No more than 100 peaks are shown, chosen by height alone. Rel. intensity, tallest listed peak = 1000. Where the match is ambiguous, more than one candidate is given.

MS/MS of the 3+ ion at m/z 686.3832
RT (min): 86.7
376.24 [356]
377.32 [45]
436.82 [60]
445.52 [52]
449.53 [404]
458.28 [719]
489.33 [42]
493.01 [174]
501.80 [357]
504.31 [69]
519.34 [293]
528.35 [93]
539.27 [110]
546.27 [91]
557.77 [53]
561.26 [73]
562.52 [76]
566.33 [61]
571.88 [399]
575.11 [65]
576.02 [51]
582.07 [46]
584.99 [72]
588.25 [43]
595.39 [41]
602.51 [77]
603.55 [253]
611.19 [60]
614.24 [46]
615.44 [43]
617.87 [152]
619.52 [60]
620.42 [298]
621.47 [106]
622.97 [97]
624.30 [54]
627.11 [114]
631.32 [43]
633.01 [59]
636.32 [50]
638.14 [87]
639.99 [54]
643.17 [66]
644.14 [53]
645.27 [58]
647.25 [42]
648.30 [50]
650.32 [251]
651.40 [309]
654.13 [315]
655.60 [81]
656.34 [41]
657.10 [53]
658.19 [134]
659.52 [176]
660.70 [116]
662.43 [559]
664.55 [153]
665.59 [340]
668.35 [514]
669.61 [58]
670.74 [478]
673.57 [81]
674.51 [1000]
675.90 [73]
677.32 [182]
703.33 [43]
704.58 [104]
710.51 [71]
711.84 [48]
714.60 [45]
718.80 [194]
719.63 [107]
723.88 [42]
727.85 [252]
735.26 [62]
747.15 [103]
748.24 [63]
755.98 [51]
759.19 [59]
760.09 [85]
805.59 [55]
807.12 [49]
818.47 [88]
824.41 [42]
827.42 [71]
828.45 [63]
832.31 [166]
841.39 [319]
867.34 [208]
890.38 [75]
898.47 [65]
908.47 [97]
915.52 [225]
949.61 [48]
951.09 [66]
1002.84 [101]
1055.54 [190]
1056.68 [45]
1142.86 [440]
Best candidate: (+229.16)-LTFDTTFSPNTGK(+42.01)K(+229.16), almost certain
PTMs: a TMT 6/10/11-plex tag on the N-terminus, acetylation on K13 and a TMT 6/10/11-plex tag on K14; Theoretical neutral mass: 2056.1247 Da; Error: +1.5 ppm; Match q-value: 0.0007; Protein: Non-selective voltage-gated ion channel VDAC2 (VDAC2, P45880); Protein positions: 108-121
Labelled peaks:
y1 376.24
y1 M+1 377.32
y6^2 458.28
y7^2 501.80
b7-H2O^2 519.34
b7^2 or y2-H2O 528.35
y2 546.27
b8^2 571.88
b9^2 620.42
b10-H2O^2 668.35
b10^2 677.32
b11-H2O^2 718.80
b11^2 727.85
y5 818.47
b13^2 841.39
y6-NH3 898.47
b6 908.47
y6 915.52
b7 1055.54
b7 M+1 1056.68

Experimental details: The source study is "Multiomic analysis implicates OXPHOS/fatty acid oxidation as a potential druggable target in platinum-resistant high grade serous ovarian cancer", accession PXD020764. The biological material was derived from Homo sapiens. Sample details: material: cells; health: high grade serous ovarian cancer; extract: acetyl-lysine peptide enrichment (acetylome); multiplexed conditions: cell line pairs (platinum-sensitive and resistant), carboplatin 8 h, 24 h or vehicle, plus bridge channel. Digested with trypsin. MS/MS on Orbitrap Fusion, fragmentation by CID. MS2 resolution: low (0.5 m/z tolerance).